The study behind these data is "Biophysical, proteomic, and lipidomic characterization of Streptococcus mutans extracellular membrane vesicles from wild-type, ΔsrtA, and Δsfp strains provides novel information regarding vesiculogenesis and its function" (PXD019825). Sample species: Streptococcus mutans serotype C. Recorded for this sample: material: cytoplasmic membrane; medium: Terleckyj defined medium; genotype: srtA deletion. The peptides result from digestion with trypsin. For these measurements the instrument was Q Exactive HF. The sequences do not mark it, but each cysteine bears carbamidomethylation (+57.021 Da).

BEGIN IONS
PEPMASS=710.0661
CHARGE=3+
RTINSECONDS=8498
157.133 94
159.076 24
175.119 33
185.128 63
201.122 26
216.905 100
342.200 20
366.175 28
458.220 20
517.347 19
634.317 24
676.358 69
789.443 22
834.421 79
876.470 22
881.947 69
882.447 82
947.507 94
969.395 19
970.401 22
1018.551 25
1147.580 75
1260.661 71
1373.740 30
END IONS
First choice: ALTGAIDILIEALSDDTKLR
P(correct): 0.90
PTMs: none | Molecular formula: C93H162N24O32 | Calculated monoisotopic mass: 2127.1787 Da | Precursor error: -1.0 ppm | Protein match: RNA-binding transcriptional accessory protein (IGS65_004305, A0AAX1K4J3) | Protein positions: 152-171
Annotation:
m/z 157.133: a2
m/z 947.507: y8
m/z 834.421: y7
m/z 1147.580: y10
m/z 1260.661: y11
m/z 185.128: b2
m/z 175.119: y1
m/z 1373.740: y12
m/z 201.122: LS internal
m/z 1018.551: y9
m/z 159.076: TG internal
m/z 342.200: IDI internal
m/z 517.347: y4